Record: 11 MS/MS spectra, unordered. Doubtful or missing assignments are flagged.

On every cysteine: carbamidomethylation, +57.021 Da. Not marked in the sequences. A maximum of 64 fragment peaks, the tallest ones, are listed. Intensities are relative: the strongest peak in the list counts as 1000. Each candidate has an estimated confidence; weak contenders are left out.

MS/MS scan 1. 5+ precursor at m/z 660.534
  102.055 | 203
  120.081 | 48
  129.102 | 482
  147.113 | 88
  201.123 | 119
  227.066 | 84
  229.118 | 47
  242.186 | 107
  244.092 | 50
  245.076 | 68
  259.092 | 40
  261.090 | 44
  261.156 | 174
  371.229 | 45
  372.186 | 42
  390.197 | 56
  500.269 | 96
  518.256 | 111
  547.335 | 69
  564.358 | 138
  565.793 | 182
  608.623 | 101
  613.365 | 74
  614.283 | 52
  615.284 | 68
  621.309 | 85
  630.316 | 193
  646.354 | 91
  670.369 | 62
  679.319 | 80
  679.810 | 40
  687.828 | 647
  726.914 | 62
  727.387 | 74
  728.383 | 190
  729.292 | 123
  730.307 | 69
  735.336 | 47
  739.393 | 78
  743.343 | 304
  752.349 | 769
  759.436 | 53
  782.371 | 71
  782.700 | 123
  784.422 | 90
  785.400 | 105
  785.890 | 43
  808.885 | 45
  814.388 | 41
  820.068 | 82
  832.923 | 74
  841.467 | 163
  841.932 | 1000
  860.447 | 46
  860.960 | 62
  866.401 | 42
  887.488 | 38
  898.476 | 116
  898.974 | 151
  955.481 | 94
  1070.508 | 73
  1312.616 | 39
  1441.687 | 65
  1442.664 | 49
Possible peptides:
#1 LKEEIDLLNRDLDDIEDENEQLKQENK - almost certain, 99%
PTMs: none | Monoisotopic mass: 3297.6212 Da | Cleavages seen: 21 of 26 | Protein match: PRKC apoptosis WT1 regulator protein (PAWR, Q96IZ0) | Position in protein: 303-329 | Organism: Homo sapiens | Measured neutral mass: 3297.634 Da | Residues the ladder does not order: L1-K2, I5-D6, N9-D11, N19-E20
Matched peaks: 841.932 is b(14)++; 752.349 is y(12)++; 687.828 is y(11)++; 129.102 is y(1)-H2O; 743.343 is y(12)-H2O++; 102.055 is imm. E; 630.316 is y(10)++; 728.383 is b(6); 565.793 is y(9)++; 261.156 is y(2); 841.467 is b(7); 898.974 is b(15)++ 13C; 782.700 is y(19)+++ 13C; 201.123 is internal ID-CO; 898.476 is b(15)++; 518.256 is y(4); 242.186 is b(2); 500.269 is b(4); 646.354 is y(5); 784.422 is b(13)++; 147.113 is y(1); 621.309 is y(10)-H2O++; 227.066 is internal ED-H2O; 820.068 is y(20)+++; 679.319 is y(11)-NH3++; 832.923 is b(14)-H2O++; 782.371 is y(19)+++; 245.076 is internal ED; 726.914 is b(12)++; 670.369 is b(11)++; 390.197 is y(3); 759.436 is y(6); 244.092 is internal EN; 229.118 is internal ID; 371.229 is b(3); 808.885 is y(13)++; 372.186 is y(3)-H2O; 866.401 is y(14)++; 259.092 is internal EE; 887.488 is y(7)

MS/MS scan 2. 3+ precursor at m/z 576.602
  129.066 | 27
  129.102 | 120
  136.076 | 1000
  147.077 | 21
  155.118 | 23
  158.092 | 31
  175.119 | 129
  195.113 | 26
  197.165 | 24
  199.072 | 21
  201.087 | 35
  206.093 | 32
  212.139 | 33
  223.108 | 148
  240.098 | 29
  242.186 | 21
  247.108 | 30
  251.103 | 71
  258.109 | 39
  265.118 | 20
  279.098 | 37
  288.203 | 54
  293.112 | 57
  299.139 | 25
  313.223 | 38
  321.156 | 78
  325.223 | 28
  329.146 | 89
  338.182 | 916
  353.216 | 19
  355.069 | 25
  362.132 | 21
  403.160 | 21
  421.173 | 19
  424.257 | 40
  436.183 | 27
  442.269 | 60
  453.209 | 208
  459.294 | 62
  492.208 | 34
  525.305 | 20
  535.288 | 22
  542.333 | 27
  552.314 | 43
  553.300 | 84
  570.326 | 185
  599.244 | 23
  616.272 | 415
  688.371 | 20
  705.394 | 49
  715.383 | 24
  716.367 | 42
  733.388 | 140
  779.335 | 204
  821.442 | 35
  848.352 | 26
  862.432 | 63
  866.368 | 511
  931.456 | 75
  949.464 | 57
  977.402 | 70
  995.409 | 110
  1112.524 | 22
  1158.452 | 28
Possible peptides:
#1 KIAEQYESYYDYR - almost certain, 99%
PTMs: none | Monoisotopic mass: 1726.7839 Da | Cleavages seen: 11 of 12 | Protein match: Dedicator of cytokinesis protein 4 (DOCK4, Q8N1I0) | Position in protein: 1278-1290 | Organism: Homo sapiens | Measured neutral mass: 1726.784 Da | Residues the ladder does not order: K1-I2
Matched peaks: 136.076 is imm. Y; 338.182 is y(2); 866.368 is y(6); 616.272 is y(4); 453.209 is y(3); 779.335 is y(5); 570.326 is b(5); 223.108 is internal SY-CO; 733.388 is b(6); 175.119 is y(1); 995.409 is y(7); 329.146 is internal AEQ; 553.300 is b(5)-NH3; 321.156 is y(2)-NH3; 931.456 is b(8)-H2O; 251.103 is internal SY; 977.402 is y(7)-H2O; 862.432 is b(7); 442.269 is b(4); 949.464 is b(8); 293.112 is internal YE; 705.394 is a(6); 552.314 is b(5)-H2O; 716.367 is b(6)-NH3; 424.257 is b(4)-H2O; 258.109 is internal EQ; 313.223 is b(3); 279.098 is internal YD; 201.087 is internal AE; 492.208 is internal AEQY; 158.092 is y(1)-NH3; 240.098 is internal EQ-H2O; 436.183 is y(3)-NH3; 542.333 is a(5); 848.352 is y(6)-H2O; 715.383 is b(6)-H2O; 599.244 is y(4)-NH3; 1112.524 is b(9); 403.160 is internal EQY-H2O; 242.186 is b(2); 265.118 is internal YE-CO; 421.173 is internal EQY

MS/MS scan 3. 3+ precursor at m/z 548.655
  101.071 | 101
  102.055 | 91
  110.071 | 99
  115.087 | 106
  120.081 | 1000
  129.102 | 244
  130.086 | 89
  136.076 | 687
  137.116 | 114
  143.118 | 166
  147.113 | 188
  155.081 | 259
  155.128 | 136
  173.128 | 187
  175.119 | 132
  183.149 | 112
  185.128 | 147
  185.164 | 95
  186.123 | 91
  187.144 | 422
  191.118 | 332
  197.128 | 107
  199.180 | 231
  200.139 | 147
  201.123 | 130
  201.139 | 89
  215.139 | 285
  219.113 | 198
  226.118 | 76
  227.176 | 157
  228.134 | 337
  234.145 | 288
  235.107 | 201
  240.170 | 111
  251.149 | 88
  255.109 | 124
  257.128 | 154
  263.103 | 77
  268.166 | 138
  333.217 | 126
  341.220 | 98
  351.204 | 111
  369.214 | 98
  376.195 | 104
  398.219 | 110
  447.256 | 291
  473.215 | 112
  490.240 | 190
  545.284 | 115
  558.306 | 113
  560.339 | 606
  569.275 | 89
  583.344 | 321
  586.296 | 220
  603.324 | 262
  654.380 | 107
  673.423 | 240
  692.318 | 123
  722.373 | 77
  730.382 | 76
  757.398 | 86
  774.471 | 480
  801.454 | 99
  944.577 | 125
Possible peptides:
#1 AFRN(+0.98)IPGITLLNVSK - about even, 55%
#2 AFR(+0.98)NIPGITLLNVSK - about even, 40%
The fragments leave the site open.
Protein match: Large ribosomal subunit protein uL4 (RPL4, P36578) | Position in protein: 220-234 | Organism: Homo sapiens | Measured neutral mass: 1642.943 Da
Matched peaks for the leading candidate: 120.081 is imm. F; 560.339 is y(5); 774.471 is y(7); 191.118 is a(2); 447.256 is y(4); 234.145 is y(2); 603.324 is b(5); 129.102 is y(1)-H2O; 673.423 is y(6); 586.296 is b(5)-NH3; 219.113 is b(2); 490.240 is b(4); 147.113 is y(1); 268.166 is internal IPG; 333.217 is y(3); 944.577 is y(9); 473.215 is b(4)-NH3; 369.214 is internal PGIT; 341.220 is internal LLN; 130.086 is y(1)-NH3; 757.398 is b(7)

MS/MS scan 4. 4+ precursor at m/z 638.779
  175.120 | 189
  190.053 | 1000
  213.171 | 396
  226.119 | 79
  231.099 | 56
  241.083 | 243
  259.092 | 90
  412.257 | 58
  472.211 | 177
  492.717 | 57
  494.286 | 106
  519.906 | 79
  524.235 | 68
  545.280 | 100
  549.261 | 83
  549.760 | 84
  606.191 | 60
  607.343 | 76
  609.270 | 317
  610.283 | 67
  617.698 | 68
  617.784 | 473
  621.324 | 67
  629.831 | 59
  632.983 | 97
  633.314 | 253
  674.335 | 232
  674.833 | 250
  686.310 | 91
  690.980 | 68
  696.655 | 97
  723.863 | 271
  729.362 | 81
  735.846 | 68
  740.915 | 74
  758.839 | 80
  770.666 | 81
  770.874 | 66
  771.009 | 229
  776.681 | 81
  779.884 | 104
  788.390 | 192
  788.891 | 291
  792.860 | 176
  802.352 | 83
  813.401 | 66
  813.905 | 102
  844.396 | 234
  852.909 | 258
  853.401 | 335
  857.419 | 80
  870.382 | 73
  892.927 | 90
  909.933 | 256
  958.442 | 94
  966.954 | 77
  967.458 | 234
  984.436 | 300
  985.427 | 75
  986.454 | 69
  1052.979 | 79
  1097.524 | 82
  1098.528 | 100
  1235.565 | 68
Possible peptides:
#1 (+43.01)-M(+15.99)EEGNNNEEVIHLNNFHCHR - almost certain, 99%
PTMs: carbamylation on the N-terminus and oxidation on M1 | Monoisotopic mass: 2551.0717 Da | Cleavages seen: 13 of 19 | Measured neutral mass: 2551.087 Da | Residues the ladder does not order: M1-N5, N15-F16, C18-H19
Matched peaks: 617.784 is y(9)++; 609.270 is y(4); 984.436 is y(7); 788.891 is y(12)++ 13C; 723.863 is y(11)++; 852.909 is y(13)++; 909.933 is y(14)++; 674.833 is y(10)++ 13C; 844.396 is y(13)-NH3++; 674.335 is y(10)++; 788.390 is y(12)++; 175.120 is y(1); 472.211 is y(3); 779.884 is y(12)-NH3++; 1098.528 is y(8) 13C; 958.442 is y(15)-NH3++; 549.760 is y(8)++ 13C; 549.261 is y(8)++; 1097.524 is y(8); 966.954 is y(15)++; 870.382 is y(6); 492.717 is y(7)++

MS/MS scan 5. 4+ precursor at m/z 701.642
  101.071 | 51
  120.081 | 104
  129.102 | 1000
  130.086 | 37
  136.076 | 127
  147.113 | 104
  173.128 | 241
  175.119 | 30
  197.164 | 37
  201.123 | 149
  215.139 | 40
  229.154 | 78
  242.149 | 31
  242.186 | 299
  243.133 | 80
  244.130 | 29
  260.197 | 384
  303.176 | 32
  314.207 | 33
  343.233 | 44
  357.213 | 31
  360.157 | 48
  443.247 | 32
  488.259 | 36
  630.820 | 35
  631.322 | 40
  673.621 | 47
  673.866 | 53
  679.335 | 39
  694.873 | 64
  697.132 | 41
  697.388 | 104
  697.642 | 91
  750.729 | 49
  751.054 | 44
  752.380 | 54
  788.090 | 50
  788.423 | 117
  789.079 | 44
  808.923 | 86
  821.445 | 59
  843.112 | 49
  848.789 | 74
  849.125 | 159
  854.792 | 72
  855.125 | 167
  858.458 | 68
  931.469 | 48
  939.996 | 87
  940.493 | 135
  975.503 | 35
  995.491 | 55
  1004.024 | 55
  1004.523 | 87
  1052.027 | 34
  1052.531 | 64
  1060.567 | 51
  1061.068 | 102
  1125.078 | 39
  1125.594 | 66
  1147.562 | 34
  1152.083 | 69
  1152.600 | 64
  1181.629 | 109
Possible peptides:
#1 LKTVLELQYVLDKLGDDEVRTDLK - almost certain, 99%
PTMs: none | Monoisotopic mass: 2802.5379 Da | Cleavages seen: 16 of 23 | Protein match: Caprin-1 (CAPRIN1, Q14444) | Position in protein: 146-169 | Organism: Homo sapiens | Measured neutral mass: 2802.539 Da | Residues the ladder does not order: L1-K2, G15-D16, D17-D22
Matched peaks: 129.102 is y(1)-H2O; 260.197 is y(2); 242.186 is b(2); 855.125 is y(22)+++ 13C; 849.125 is b(22)+++ 13C; 940.493 is y(16)++ 13C; 136.076 is imm. Y; 788.423 is y(20)+++ 13C; 1181.629 is y(20)++; 697.388 is precursor-NH3++++; 147.113 is y(1); 1061.068 is y(18)++ 13C; 697.642 is precursor-NH3++++ 13C; 939.996 is y(16)++; 1004.523 is y(17)++ 13C; 808.923 is y(14)++; 848.789 is b(22)+++; 854.792 is y(22)+++; 858.458 is y(15)++; 694.873 is y(12)++; 1004.024 is y(17)++; 752.380 is y(13)++; 101.071 is imm. Q; 1060.567 is y(18)++; 788.090 is y(20)+++; 931.469 is y(16)-NH3++; 343.233 is b(3); 697.132 is precursor-H2O++++; 631.322 is y(11)++ 13C; 1125.078 is y(19)++; 130.086 is y(1)-NH3; 488.259 is y(8)++; 630.820 is y(11)++; 975.503 is y(8); 1147.562 is y(10); 314.207 is internal TVL; 443.247 is internal TVLE; 357.213 is y(3)-H2O

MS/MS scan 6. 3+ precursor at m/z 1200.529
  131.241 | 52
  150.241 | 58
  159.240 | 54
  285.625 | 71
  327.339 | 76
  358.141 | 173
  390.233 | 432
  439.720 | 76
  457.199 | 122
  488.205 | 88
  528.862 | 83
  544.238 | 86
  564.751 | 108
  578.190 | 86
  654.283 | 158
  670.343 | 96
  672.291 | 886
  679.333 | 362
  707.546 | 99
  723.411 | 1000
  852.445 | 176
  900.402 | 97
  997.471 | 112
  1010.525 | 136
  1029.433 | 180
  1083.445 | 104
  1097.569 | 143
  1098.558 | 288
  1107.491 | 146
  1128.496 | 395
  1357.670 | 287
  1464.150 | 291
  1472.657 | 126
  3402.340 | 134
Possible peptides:
#1 (+42.01)-QGSGSSQPMEVQEGYGFGSGDDPYSSAEPHVSGVK - about even, 60%
Measured neutral mass: 3598.565 Da
Matched peaks: 723.411 is y(7); 390.233 is y(4); 679.333 is y(13)++; 1357.670 is y(13); 852.445 is y(8); 358.141 is internal PME; 1097.569 is y(11); 1010.525 is y(10); 670.343 is y(13)-H2O++

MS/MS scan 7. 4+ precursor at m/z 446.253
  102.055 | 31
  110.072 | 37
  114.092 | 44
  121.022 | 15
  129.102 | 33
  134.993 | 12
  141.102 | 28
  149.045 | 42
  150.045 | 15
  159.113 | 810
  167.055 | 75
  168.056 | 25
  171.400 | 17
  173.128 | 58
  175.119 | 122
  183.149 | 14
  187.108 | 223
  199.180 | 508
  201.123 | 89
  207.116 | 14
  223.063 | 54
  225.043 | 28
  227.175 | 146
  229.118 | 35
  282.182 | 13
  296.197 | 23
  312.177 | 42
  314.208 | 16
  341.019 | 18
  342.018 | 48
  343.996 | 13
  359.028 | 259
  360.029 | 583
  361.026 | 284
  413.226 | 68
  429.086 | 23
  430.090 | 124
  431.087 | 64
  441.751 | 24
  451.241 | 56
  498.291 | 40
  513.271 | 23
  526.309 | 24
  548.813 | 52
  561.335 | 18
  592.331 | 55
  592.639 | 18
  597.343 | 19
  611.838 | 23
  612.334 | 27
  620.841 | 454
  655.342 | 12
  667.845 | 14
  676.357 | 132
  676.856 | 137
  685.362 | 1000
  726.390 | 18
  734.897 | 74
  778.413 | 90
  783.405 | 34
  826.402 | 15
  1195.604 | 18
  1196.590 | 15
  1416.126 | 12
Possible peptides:
#1 LLSVEGSTLREALTHR - almost certain, 99%
PTMs: none | Monoisotopic mass: 1780.9795 Da | Cleavages seen: 14 of 15 | Protein match: Unconventional myosin-Ic (MYO1C, O00159) | Position in protein: 341-356 | Organism: Homo sapiens | Measured neutral mass: 1780.983 Da | Residues the ladder does not order: none
Matched peaks: 685.362 is y(12)++; 159.113 is internal SV-CO; 199.180 is a(2); 620.841 is y(11)++; 187.108 is internal SV; 227.175 is b(2); 676.856 is y(12)-H2O++ 13C; 676.357 is y(12)-H2O++; 175.119 is y(1); 778.413 is y(14)++; 201.123 is internal LS; 734.897 is y(13)++; 413.226 is y(3); 173.128 is internal LS-CO; 592.331 is y(10)++; 548.813 is y(9)++; 312.177 is y(2); 498.291 is y(8)++; 110.072 is imm. H; 229.118 is internal VE; 102.055 is imm. E; 612.334 is y(11)-NH3++; 526.309 is y(4); 441.751 is y(7)++; 296.197 is b(3)-H2O; 611.838 is y(11)-H2O++; 597.343 is y(5); 726.390 is y(6); 314.208 is b(3); 207.116 is y(3)++

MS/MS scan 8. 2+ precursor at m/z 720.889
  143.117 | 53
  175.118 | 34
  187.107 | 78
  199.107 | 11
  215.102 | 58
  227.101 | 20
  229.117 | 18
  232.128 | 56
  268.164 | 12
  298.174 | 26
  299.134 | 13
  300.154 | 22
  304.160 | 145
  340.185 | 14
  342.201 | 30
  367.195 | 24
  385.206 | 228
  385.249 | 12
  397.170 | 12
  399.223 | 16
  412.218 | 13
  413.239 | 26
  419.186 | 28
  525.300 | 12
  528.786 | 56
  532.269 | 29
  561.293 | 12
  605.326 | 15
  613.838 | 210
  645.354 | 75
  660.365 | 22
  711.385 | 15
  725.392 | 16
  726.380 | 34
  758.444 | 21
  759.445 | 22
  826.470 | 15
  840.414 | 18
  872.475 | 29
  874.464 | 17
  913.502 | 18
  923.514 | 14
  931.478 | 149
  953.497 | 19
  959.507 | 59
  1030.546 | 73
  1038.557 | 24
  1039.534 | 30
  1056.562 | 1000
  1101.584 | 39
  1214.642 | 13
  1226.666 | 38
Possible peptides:
#1 DVK(+42.01)PSNILLDER - almost certain, 99%
PTMs: acetylation on K3 | Monoisotopic mass: 1439.7620 Da | Cleavages seen: 10 of 11 | Protein match: Dual specificity mitogen-activated protein kinase kinase 7 (MAP2K7, O14733) | Position in protein: 243-254 | Organism: Homo sapiens | Measured neutral mass: 1439.763 Da | Residues the ladder does not order: D1-V2
Matched peaks: 1056.562 is y(9); 385.206 is b(3); 613.838 is y(10)++; 304.160 is y(2); 187.107 is a(2); 645.354 is y(5); 959.507 is y(8); 215.102 is b(2); 528.786 is y(9)++; 143.117 is imm. K(ac); 1226.666 is y(10); 175.118 is y(1); 342.201 is internal LLD; 1039.534 is y(9)-NH3; 872.475 is y(7); 532.269 is y(4); 419.186 is y(3); 1038.557 is y(9)-H2O; 367.195 is b(3)-H2O; 758.444 is y(6); 229.117 is internal LD; 605.326 is y(10)-NH3++; 299.134 is internal PSN; 412.218 is internal PSNI; 525.300 is internal PSNIL; 268.164 is internal K(+42.01)P

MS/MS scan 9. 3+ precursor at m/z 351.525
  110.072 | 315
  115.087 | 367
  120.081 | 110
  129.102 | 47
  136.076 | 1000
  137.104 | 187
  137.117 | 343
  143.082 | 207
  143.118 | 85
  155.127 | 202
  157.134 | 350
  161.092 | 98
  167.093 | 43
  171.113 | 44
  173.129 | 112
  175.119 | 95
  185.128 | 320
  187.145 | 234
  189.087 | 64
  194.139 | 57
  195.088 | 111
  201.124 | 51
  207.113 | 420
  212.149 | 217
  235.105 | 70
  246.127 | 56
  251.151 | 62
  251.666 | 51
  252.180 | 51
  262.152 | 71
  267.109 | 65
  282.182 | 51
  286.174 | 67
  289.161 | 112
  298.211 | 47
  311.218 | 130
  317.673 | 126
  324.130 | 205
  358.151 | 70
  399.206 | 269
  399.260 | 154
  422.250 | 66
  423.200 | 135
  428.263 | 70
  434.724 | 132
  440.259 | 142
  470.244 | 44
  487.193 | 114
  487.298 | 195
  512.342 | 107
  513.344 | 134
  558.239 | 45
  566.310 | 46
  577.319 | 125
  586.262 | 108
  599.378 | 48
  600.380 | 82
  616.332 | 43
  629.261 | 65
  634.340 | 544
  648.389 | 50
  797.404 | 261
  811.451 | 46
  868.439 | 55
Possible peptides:
#1 (+42.01)-AAAYMKSLR - less likely, 35%
Measured neutral mass: 1051.553 Da
Matched peaks: 136.076 is imm. Y; 175.119 is y(1)

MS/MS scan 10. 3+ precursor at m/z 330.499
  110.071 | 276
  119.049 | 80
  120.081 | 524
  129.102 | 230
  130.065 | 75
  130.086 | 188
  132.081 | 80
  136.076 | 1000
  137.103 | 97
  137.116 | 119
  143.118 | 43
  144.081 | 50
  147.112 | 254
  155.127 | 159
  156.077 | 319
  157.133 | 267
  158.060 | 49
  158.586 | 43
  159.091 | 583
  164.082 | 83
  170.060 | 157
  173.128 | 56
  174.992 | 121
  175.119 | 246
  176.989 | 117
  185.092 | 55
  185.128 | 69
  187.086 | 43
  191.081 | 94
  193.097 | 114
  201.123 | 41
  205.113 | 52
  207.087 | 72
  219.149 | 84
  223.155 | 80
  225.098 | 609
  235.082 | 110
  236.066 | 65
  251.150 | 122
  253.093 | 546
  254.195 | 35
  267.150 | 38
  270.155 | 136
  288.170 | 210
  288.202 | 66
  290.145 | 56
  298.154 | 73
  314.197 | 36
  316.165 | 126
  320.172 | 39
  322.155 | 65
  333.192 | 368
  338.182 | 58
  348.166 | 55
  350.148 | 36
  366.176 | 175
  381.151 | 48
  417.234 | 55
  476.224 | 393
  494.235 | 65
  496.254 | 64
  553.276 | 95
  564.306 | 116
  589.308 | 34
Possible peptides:
#1 N(+0.98)HIAGYWK - almost certain, 99%
PTMs: deamidation on N1 | Monoisotopic mass: 988.4767 Da | Cleavages seen: 6 of 7 | Protein match: Protein wntless homolog (WLS, Q5T9L3) | Position in protein: 330-337 | Organism: Homo sapiens | Measured neutral mass: 988.475 Da | Residues the ladder does not order: N1-H2
Matched peaks: 136.076 is imm. Y; 225.098 is a(2); 159.091 is imm. W; 253.093 is b(2); 476.224 is b(5)-H2O; 333.192 is y(2); 110.071 is imm. H; 157.133 is internal IA-CO; 147.112 is y(1); 129.102 is y(1)-H2O; 130.086 is y(1)-NH3; 366.176 is b(3); 316.165 is y(2)-NH3; 251.150 is internal HI; 235.082 is b(2)-H2O; 553.276 is y(4); 223.155 is internal HI-CO; 185.128 is internal IA; 236.066 is b(2)-NH3; 322.155 is internal YW-CO; 494.235 is b(5); 496.254 is y(3); 338.182 is a(3); 348.166 is b(3)-H2O; 158.586 is y(2)-NH3++; 350.148 is internal YW

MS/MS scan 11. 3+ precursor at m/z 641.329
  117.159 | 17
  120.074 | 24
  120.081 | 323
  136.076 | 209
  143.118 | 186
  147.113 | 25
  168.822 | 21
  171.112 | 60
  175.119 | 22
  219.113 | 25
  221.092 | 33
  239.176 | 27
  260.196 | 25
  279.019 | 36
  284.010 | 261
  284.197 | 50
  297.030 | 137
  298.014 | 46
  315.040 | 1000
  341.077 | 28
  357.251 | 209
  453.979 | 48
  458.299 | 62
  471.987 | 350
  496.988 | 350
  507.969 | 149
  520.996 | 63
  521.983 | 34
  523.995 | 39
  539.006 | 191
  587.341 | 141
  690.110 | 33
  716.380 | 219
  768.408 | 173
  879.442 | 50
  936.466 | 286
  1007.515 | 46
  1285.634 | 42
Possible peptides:
#1 GLLANPAMFAGYEETPLK - almost certain, 99%
PTMs: none | Monoisotopic mass: 1920.9655 Da | Cleavages seen: 13 of 17 | Protein match: tRNA-dihydrouridine(20a/20b) synthase [NAD(P)+]-like (DUS4L, O95620) | Position in protein: 242-259 | Organism: Homo sapiens | Measured neutral mass: 1920.965 Da | Residues the ladder does not order: G1-L2, A4-A7
Matched peaks: 120.081 is imm. F; 936.466 is y(8); 716.380 is y(6); 357.251 is y(3); 136.076 is imm. Y; 143.118 is a(2); 768.408 is b(8); 587.341 is y(5); 458.299 is y(4); 171.112 is b(2); 284.197 is b(3); 879.442 is y(7); 1007.515 is y(9); 1285.634 is y(11); 221.092 is internal GY; 219.113 is internal FA; 147.113 is y(1); 260.196 is y(2)

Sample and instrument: Taxonomy: Homo sapiens. Protease used: trypsin. The technique used to fragment the peptides was HCD.